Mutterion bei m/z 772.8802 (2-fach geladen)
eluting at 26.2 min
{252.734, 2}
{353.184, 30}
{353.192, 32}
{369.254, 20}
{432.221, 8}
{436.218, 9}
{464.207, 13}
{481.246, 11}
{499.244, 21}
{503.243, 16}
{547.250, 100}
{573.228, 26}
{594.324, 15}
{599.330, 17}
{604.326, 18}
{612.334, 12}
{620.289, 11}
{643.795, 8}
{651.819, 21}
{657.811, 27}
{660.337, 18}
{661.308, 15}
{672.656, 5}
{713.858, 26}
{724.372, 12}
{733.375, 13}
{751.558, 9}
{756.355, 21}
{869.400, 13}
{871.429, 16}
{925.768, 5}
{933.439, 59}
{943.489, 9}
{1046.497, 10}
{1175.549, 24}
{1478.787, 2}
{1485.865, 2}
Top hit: ELQQLEGSLN[Deamidated]DAAR
Confidence: good, 90%
Lower-ranked matches: none
PTMs: deamidation on N10 | Calculated mass: 1543.7478 Da | Backbone bonds with an ion: 6 of 13 | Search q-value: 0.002 | Source protein: Large ribosomal subunit protein bL25 beta domain-containing protein (CHLRE_02g081450v5, A0A2K3E0K7) | Position in protein: 70-83 | Measured neutral mass: 1543.746 Da | Stretches of unproven order: E1-L2, E6-S8, D11-R14
Annotated peaks:
353.18,b3-H2O
432.22,y4
481.25,b4-H2O
499.24,b4
547.25,y5
594.32,b5-H2O
612.33,b5
651.82,y12 2+
660.34,y6
933.44,y9
1046.50,y10

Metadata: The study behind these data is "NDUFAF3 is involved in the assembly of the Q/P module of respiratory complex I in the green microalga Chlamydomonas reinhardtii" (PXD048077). Organism(s): Chlamydomonas reinhardtii. The study asks how mitochondrial complex I, including the ferredoxin bridge and carbonic anhydrase domain, is assembled in Chlamydomonas reinhardtii, focusing on the assembly factor NDUFAF3. Mitochondria from a strain with C-terminally 3xFLAG-tagged NDUFAF3 were used for anti-FLAG immunoprecipitations, compared with wild-type mitochondria. Protein G immunoprecipitations with or without TYKY antibodies were also run, and interacting proteins were identified by mass spectrometry. Sample conditions: material: purified mitochondria; extract: immunoprecipitation eluate. Proteolysis: trypsin. Spectra from Q Exactive.